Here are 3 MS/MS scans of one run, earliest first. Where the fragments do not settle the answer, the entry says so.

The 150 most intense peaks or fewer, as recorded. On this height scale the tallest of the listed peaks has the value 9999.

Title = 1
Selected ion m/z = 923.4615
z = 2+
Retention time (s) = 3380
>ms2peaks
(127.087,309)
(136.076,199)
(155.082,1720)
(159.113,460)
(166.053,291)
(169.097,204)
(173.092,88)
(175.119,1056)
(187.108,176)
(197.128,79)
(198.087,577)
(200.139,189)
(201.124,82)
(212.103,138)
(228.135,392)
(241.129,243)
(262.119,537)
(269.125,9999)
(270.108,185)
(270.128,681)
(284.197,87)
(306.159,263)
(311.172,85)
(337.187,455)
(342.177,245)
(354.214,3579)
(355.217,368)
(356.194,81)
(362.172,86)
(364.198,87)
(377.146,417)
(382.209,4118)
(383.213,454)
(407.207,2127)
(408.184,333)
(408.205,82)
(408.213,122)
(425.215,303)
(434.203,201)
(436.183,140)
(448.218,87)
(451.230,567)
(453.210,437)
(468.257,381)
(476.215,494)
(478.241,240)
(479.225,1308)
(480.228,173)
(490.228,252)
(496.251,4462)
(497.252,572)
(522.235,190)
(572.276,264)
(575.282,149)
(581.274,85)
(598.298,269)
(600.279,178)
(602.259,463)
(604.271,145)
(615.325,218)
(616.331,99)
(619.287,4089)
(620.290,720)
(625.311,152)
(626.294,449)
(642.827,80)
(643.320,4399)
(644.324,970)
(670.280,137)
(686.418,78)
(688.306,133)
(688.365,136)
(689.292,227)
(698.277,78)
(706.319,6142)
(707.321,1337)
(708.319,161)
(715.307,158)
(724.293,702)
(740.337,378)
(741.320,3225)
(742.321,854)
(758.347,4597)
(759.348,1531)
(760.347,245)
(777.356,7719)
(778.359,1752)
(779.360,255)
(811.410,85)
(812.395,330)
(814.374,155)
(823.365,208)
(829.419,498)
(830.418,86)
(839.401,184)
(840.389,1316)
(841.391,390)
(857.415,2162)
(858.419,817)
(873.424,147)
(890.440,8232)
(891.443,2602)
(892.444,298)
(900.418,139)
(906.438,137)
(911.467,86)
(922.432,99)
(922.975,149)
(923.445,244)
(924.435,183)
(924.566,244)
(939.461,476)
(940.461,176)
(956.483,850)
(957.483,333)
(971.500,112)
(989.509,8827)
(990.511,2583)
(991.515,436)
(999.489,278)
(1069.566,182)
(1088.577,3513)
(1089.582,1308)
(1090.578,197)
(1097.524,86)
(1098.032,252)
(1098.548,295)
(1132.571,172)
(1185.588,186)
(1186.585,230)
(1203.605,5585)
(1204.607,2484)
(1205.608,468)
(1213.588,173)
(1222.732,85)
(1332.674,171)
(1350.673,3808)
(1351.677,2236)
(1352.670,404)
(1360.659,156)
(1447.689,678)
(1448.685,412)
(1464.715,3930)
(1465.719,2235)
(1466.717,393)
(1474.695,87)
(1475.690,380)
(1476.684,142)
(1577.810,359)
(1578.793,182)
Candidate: [Delta:H(2)C(2)]-AGNLNFDVVIASPDTMR, 50%
Explained peaks: 175.119 (y_1); 306.159 (y_2); 407.207 (y_3); 522.235 (y_4); 619.287 (y_5); 706.319 (y_6); 777.356 (y_7); 890.440 (y_8); 989.509 (y_9); 1088.577 (y_10); 1203.605 (y_11); 1350.673 (y_12); 1464.715 (y_13); 1577.810 (y_14); 155.082 (b_2); 269.125 (b_3); 382.209 (b_4); 496.251 (b_5); 643.320 (b_6); 758.347 (b_7); 857.415 (b_8); 956.483 (b_9); 1069.566 (b_10); 602.259 (y_5-NH3); 688.306 (y_6-H2O); 689.292 (y_6-NH3); 971.500 (y_9-H2O); 1185.588 (y_11-H2O); 1186.585 (y_11-NH3); 1447.689 (y_13-NH3); 364.198 (b_4-H2O); 478.241 (b_5-H2O); 479.225 (b_5-NH3); 625.311 (b_6-H2O); 626.294 (b_6-NH3); 740.337 (b_7-H2O); 741.320 (b_7-NH3); 839.401 (b_8-H2O); 840.389 (b_8-NH3); 939.461 (b_9-NH3); 127.087 (a_2); 241.129 (a_3); 354.214 (a_4); 468.257 (a_5); 615.325 (a_6); 829.419 (a_8); 200.139 (int NL-CO); 228.135 (int NL); 262.119 (int NF); 284.197 (int VIA); 342.177 (int NLN); 362.172 (int FDV); 377.146 (int NFD); 476.215 (int NFDV); 490.228 (int LNFD); 270.128 (b_3+i); 355.217 (a_4+i); 383.213 (b_4+i); 408.213 (y_3+i); 480.228 (b_5-NH3+i); 497.252 (b_5+i); 616.331 (a_6+i); 620.290 (y_5+i); 644.324 (b_6+i); 707.321 (y_6+i); 708.319 (y_6+2i); 742.321 (b_7-NH3+i); 759.348 (b_7+i); 760.347 (b_7+2i); 778.359 (y_7+i); 779.360 (y_7+2i); 830.418 (a_8+i); 841.391 (b_8-NH3+i); 858.419 (b_8+i); 891.443 (y_8+i); 892.444 (y_8+2i); 940.461 (b_9-NH3+i); 957.483 (b_9+i); 990.511 (y_9+i); 991.515 (y_9+2i); 1089.582 (y_10+i); 1090.578 (y_10+2i); 1204.607 (y_11+i); 1205.608 (y_11+2i); 1351.677 (y_12+i); 1352.670 (y_12+2i); 1448.685 (y_13-NH3+i); 1465.719 (y_13+i); 1466.717 (y_13+2i)

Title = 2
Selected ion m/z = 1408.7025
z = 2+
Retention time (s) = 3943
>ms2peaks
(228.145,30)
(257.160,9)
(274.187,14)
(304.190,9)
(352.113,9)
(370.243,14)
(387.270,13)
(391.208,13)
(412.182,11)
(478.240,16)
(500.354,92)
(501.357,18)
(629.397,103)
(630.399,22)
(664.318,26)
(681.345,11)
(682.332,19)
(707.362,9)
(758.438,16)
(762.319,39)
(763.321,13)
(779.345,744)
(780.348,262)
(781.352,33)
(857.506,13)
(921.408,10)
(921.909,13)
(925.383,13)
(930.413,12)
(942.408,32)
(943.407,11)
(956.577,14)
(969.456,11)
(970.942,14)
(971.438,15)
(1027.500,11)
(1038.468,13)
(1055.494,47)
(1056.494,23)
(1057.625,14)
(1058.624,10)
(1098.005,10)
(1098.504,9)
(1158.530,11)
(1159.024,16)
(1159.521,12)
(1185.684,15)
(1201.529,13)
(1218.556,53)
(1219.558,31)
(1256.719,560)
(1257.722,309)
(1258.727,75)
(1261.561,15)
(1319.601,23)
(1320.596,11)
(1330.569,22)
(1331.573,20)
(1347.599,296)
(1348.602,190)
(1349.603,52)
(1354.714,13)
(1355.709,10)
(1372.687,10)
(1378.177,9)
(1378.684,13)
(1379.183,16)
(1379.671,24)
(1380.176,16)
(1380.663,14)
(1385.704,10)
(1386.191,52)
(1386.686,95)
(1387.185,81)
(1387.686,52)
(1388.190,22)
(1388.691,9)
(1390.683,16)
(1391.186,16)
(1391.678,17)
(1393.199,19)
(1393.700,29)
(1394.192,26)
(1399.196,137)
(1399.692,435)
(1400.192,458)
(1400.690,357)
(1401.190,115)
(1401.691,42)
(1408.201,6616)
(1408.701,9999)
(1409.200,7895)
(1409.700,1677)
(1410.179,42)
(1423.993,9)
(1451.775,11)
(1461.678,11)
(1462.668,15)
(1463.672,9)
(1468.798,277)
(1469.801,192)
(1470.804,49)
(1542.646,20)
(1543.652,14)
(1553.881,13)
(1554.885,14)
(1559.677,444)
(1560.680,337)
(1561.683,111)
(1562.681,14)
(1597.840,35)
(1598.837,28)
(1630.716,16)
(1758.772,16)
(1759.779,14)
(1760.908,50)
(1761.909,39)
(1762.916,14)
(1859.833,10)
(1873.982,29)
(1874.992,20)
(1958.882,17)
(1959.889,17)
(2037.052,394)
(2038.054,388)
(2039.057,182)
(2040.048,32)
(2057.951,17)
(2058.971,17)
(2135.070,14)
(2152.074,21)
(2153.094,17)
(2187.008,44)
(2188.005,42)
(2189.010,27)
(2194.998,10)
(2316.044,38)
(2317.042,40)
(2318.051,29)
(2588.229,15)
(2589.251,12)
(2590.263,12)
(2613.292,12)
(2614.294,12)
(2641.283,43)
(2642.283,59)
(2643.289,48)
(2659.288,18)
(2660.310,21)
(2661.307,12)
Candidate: RAYSWDYIYEPDAQTVVEELLVR selected as M+1, 99%
Explained peaks: 274.187 (y_2); 387.270 (y_3); 500.354 (y_4); 629.397 (y_5); 758.438 (y_6); 857.506 (y_7); 956.577 (y_8); 1057.625 (y_9); 1185.684 (y_10); 1256.719 (y_11); 1468.798 (y_13); 1597.840 (y_14); 1760.908 (y_15); 1873.982 (y_16); 2037.052 (y_17); 2152.074 (y_18); 2588.229 (y_21); 2659.288 (y_22); 228.145 (b_2); 391.208 (b_3); 478.240 (b_4); 664.318 (b_5); 779.345 (b_6); 942.408 (b_7); 1055.494 (b_8); 1218.556 (b_9); 1347.599 (b_10); 1559.677 (b_12); 1630.716 (b_13); 1758.772 (b_14); 1859.833 (b_15); 930.413 (b_15²⁺); 1958.882 (b_16); 2057.951 (b_17); 2187.008 (b_18); 2316.044 (b_19); 1158.530 (b_19²⁺); 2641.283 (b_22); 257.160 (y_2-NH3); 370.243 (y_3-NH3); 1354.714 (y_12-NH3); 1451.775 (y_13-NH3); 762.319 (b_6-NH3); 925.383 (b_7-NH3); 1038.468 (b_8-NH3); 1201.529 (b_9-NH3); 1330.569 (b_10-NH3); 1542.646 (b_12-NH3); 921.408 (b_15-H2O²⁺); 970.942 (b_16-H2O²⁺); 1027.500 (a_8); 1319.601 (a_10); 2613.292 (a_22); 1399.196 (precursor-H2O²⁺); 1399.692 (precursor-NH3²⁺); 1408.201 (precursor²⁺); 412.182 (int PDAQ); 501.357 (y_4+i); 630.399 (y_5+i); 763.321 (b_6-NH3+i); 780.348 (b_6+i); 781.352 (b_6+2i); 921.909 (b_15-H2O²⁺+i); 943.407 (b_7+i); 971.438 (b_16-H2O²⁺+i); 1056.494 (b_8+i); 1058.624 (y_9+i); 1159.024 (b_19²⁺+i); 1159.521 (b_19²⁺+2i); 1219.558 (b_9+i); 1257.722 (y_11+i); 1258.727 (y_11+2i); 1320.596 (a_10+i); 1331.573 (b_10-NH3+i); 1348.602 (b_10+i); 1349.603 (b_10+2i); 1355.709 (y_12-NH3+i); 1400.192 (precursor-NH3²⁺+i); 1400.690 (precursor-NH3²⁺+2i); 1401.190 (precursor-NH3²⁺+3i); 1408.701 (precursor²⁺+i); 1409.200 (precursor²⁺+2i); 1409.700 (precursor²⁺+3i); 1469.801 (y_13+i); 1470.804 (y_13+2i); 1543.652 (b_12-NH3+i); 1560.680 (b_12+i); 1561.683 (b_12+2i); 1562.681 (b_12+3i); 1598.837 (y_14+i); 1759.779 (b_14+i); 1761.909 (y_15+i); 1762.916 (y_15+2i); 1874.992 (y_16+i); 1959.889 (b_16+i); 2038.054 (y_17+i); 2039.057 (y_17+2i); 2040.048 (y_17+3i); 2058.971 (b_17+i); 2153.094 (y_18+i); 2188.005 (b_18+i); 2189.010 (b_18+2i); 2317.042 (b_19+i); 2318.051 (b_19+2i); 2589.251 (y_21+i); 2590.263 (y_21+2i); 2614.294 (a_22+i); 2642.283 (b_22+i); 2643.289 (b_22+2i); 2660.310 (y_22+i); 2661.307 (y_22+2i)

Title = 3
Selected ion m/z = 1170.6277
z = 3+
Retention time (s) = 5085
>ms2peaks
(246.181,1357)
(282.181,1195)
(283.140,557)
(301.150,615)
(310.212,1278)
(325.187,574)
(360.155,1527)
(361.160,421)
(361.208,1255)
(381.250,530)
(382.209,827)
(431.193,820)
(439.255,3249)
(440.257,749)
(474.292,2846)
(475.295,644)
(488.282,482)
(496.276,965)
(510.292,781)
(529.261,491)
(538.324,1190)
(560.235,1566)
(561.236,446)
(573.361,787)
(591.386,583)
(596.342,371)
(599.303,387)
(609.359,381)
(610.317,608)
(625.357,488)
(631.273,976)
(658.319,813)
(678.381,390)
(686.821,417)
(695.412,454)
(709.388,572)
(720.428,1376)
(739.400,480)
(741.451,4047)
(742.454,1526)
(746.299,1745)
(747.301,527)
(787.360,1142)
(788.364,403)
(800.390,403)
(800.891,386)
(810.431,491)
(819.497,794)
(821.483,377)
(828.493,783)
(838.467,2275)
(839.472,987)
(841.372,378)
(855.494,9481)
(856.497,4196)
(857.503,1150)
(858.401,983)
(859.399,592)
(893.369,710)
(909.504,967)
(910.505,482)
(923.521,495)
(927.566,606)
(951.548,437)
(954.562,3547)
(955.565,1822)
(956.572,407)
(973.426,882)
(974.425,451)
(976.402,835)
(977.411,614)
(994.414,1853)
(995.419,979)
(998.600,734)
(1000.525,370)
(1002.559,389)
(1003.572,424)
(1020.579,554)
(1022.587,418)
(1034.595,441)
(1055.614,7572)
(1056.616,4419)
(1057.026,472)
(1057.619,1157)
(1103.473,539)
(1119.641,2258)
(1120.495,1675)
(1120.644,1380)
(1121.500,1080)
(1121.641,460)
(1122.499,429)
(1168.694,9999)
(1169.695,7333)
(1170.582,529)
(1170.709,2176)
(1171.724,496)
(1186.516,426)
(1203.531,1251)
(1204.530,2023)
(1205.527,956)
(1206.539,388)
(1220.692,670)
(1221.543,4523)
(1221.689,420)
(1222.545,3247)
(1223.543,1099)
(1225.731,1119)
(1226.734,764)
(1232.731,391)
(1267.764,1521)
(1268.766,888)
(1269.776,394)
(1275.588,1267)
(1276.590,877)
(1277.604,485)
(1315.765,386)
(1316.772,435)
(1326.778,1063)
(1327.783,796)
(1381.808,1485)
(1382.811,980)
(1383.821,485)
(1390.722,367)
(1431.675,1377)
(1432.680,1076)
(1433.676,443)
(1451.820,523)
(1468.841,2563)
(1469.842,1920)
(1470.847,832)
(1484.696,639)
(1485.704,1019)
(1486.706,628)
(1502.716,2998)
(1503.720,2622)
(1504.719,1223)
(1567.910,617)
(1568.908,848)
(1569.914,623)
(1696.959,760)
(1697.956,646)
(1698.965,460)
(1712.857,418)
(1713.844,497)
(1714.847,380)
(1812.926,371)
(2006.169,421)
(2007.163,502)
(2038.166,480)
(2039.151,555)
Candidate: NLPFDAEADFTPIAPLVEVSNVLTVNPAVLDVK selected as M+2, 99%
Explained peaks: 246.181 (y_2); 361.208 (y_3); 474.292 (y_4); 573.361 (y_5); 741.451 (y_7); 855.494 (y_8); 954.562 (y_9); 1055.614 (y_10); 1168.694 (y_11); 1267.764 (y_12); 1381.808 (y_13); 1468.841 (y_14); 1567.910 (y_15); 1696.959 (y_16); 2006.169 (y_19); 1003.572 (y_19²⁺); 325.187 (b_3); 658.319 (b_6); 787.360 (b_7); 858.401 (b_8); 973.426 (b_9); 1120.495 (b_10); 1221.543 (b_11); 1431.675 (b_13); 1502.716 (b_14); 1712.857 (b_16); 838.467 (y_8-NH3); 1451.820 (y_14-NH3); 841.372 (b_8-NH3); 1103.473 (b_10-NH3); 1203.531 (b_11-H2O); 1484.696 (b_14-H2O); 282.181 (int PIA); 283.140 (int NPA); 301.150 (int VSN); 310.212 (int PLV); 360.155 (int PFD); 381.250 (int APLV); 382.209 (int VNPA); 431.193 (int PFDA); 439.255 (int PLVE); 496.276 (int PAVLD); 538.324 (int PLVEV); 560.235 (int PFDAE); 591.386 (int PIAPLV); 625.357 (int PLVEVS); 631.273 (int PFDAEA); 361.160 (int PFD+i); 440.257 (int PLVE+i); 475.295 (y_4+i); 561.236 (int PFDAE+i); 742.454 (y_7+i); 788.364 (b_7+i); 839.472 (y_8-NH3+i); 856.497 (y_8+i); 857.503 (y_8+2i); 859.399 (b_8+i); 955.565 (y_9+i); 956.572 (y_9+2i); 974.425 (b_9+i); 1056.616 (y_10+i); 1057.619 (y_10+2i); 1121.500 (b_10+i); 1122.499 (b_10+2i); 1169.695 (y_11+i); 1204.530 (b_11-H2O+i); 1205.527 (b_11-H2O+2i); 1206.539 (b_11-H2O+3i); 1222.545 (b_11+i); 1223.543 (b_11+2i); 1268.766 (y_12+i); 1269.776 (y_12+2i); 1382.811 (y_13+i); 1383.821 (y_13+2i); 1432.680 (b_13+i); 1433.676 (b_13+2i); 1469.842 (y_14+i); 1470.847 (y_14+2i); 1485.704 (b_14-H2O+i); 1486.706 (b_14-H2O+2i); 1503.720 (b_14+i); 1504.719 (b_14+2i); 1568.908 (y_15+i); 1569.914 (y_15+2i); 1697.956 (y_16+i); 1698.965 (y_16+2i); 2007.163 (y_19+i)

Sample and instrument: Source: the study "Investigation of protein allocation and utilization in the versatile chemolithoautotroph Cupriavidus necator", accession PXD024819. Organism(s): Cupriavidus necator H16. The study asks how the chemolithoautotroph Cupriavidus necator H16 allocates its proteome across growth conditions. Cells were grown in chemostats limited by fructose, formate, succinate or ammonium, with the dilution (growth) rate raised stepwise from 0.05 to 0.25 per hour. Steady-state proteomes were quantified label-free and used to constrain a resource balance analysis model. Conditions of this sample: strain: H16 (DSM 428); genome: GCA_000009285.2; material: whole cells; setting: chemostat steady state; medium: minimal medium, ammonium limitation (fructose carbon source); dilution rate: 0.20 per hour. Digestion was done with trypsin. Data were collected with HCD fragmentation on Q Exactive HF.